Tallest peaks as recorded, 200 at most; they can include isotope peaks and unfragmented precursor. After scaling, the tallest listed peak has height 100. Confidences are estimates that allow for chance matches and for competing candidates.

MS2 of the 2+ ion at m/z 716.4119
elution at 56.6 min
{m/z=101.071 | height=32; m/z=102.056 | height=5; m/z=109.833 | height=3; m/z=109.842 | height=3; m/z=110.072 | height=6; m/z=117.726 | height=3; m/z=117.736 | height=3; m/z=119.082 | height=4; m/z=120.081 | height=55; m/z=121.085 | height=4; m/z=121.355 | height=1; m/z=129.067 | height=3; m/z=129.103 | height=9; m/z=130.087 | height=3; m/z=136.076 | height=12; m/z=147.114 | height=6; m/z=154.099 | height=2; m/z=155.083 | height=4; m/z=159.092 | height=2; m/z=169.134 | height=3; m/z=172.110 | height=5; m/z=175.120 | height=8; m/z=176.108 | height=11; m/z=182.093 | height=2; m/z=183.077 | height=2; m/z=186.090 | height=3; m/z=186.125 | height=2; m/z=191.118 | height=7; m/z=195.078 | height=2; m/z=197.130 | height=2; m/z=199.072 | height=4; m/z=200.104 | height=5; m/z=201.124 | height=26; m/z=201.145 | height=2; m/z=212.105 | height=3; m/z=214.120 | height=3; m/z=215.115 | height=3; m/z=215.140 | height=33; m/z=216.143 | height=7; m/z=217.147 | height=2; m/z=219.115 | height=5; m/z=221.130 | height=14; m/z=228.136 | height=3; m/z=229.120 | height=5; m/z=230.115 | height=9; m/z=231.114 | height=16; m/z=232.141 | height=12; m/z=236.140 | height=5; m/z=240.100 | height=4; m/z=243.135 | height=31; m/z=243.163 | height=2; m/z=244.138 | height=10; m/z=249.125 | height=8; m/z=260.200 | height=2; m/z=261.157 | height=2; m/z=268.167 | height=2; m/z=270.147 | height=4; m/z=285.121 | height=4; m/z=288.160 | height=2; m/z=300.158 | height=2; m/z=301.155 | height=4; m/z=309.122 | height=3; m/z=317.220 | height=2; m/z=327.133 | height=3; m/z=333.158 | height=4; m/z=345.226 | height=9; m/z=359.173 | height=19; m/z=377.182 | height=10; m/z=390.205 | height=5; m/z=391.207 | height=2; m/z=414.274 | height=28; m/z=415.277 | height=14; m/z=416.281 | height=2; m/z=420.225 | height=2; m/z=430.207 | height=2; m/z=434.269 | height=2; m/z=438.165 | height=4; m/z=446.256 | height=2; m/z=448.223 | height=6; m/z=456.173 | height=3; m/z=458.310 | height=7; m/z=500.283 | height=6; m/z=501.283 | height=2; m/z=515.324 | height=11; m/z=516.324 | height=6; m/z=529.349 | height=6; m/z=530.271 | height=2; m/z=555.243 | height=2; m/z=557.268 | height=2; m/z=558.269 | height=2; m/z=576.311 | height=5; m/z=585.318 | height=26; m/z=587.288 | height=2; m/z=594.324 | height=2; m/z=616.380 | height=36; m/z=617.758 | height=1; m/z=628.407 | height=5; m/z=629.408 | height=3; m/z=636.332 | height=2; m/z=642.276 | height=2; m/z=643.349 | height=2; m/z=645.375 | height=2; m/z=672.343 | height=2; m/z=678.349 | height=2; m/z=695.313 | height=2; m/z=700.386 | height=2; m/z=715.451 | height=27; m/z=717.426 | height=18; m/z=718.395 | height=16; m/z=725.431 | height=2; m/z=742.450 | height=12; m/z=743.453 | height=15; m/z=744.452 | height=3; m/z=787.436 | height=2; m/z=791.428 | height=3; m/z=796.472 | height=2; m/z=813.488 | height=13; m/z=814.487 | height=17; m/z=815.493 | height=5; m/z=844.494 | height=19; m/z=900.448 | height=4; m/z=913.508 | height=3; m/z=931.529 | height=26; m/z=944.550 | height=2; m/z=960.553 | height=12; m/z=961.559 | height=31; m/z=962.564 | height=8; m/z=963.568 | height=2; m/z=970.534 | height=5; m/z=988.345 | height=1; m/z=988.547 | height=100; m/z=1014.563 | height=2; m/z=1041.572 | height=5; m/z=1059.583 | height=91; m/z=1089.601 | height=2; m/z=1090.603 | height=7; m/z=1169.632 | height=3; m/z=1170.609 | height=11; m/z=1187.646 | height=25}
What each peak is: F immonium 120.08 | y4 414.27 | y4 M+1 415.28 | y8 813.49 | y7 742.45 | y9 960.55 | y5 515.32 | y1-H2O 129.10 | y5 M+1 516.32 | y1 147.11 | y6 628.41 | E immonium 102.06 | F immonium M+1 121.09 | y1-NH3 130.09 | y6 M+1 629.41 | y10 1089.60 | y2 260.20 | y4 M+2 416.28 | y3 317.22
Leading candidate: TKLEFANLTPGLK - 0.85; else TLKEFANLTPGLK - 0.05
Calculated monoisotopic mass: 1430.8133 Da
Mass error: -2.8 ppm
Explained intensity: 16%
Source protein: Non-selective voltage-gated ion channel 1 (POR1, P04840)
Organism: Saccharomyces cerevisiae
Neutral mass: 1430.809 Da

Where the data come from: The sample was taken from Saccharomyces cerevisiae. Sample conditions: material: mitochondria; genotype: wild type; method: Orbitrap Exploris 480, DDA positive mode. Enzyme used for proteolysis: trypsin. Note that fragmentation was by HCD.